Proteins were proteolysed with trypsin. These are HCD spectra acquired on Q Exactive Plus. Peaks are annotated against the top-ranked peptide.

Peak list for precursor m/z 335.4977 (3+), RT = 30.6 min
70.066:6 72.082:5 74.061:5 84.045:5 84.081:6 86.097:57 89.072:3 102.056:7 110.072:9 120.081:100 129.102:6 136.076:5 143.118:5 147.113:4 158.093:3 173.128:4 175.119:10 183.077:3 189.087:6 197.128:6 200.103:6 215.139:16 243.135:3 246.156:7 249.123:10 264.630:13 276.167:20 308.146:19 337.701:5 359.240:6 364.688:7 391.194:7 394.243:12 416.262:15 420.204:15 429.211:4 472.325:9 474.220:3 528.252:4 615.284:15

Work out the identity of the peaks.
74.061 [Imm-T] | 84.045 [Imm-E-H2O] | 86.097 [Imm-L/I] | 102.056 [Imm-E] | 110.072 [Imm-H] | 120.081 [Imm-F] | 158.093 [y1-NH3] | 175.119 [y1] | 215.139 [internal EI-CO] | 243.135 [internal EI] | 249.123 [a2] | 264.630 [y4(2+)] | 276.167 [y2] | 308.146 [y5(2+)] | 364.688 [y6(2+)] | 391.194 [y3] | 420.204 [y7-H2O(2+)] | 429.211 [y7(2+)] | 528.252 [y4] | 615.284 [y5]

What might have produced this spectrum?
{"FEISHDTR": "very high, 99%"}

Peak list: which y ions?
y1, y2, y3, y4, y5, y6 and y7.